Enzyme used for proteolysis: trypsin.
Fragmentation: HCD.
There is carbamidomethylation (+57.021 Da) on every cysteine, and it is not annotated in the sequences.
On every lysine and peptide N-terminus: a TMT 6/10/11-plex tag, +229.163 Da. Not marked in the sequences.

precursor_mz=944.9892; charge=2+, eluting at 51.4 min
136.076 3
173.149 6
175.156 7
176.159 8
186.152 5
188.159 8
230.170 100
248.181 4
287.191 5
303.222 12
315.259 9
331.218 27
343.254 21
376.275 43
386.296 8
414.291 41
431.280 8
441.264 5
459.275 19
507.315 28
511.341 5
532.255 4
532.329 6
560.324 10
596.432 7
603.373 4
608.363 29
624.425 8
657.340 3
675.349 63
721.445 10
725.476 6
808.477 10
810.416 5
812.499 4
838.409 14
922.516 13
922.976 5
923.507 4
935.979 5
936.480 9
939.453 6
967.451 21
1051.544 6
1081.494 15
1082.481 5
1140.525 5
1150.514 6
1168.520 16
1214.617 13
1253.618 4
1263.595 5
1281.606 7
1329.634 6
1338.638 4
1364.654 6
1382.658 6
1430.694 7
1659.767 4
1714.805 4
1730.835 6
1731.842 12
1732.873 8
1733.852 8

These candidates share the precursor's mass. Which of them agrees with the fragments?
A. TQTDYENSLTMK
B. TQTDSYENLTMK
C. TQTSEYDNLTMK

A, which is TQTDYENSLTMK. Totals of matched b and y ions: 19 for A, 14 for B and 13 for C.

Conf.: 0.99
Matched peaks:
136.076  immonium Y
230.170  cleaved tag
303.222  a1
331.218  b1
376.275  y1
431.280  a2
441.264  b2-H2O
459.275  b2
507.315  y2
532.329  a3
560.324  b3
608.363  y3
657.340  b4-H2O
675.349  b4
721.445  y4
808.477  y5
810.416  a5
838.409  b5
922.516  y6
935.979  parent-H2O++
936.480  parent-NH3++
939.453  a6
967.451  b6
1081.494  b7
1140.525  a8
1150.514  b8-H2O
1168.520  b8
1214.617  y8
1253.618  a9
1263.595  b9-H2O
1281.606  b9
1329.634  y9
1364.654  b10-H2O
1382.658  b10
1430.694  y10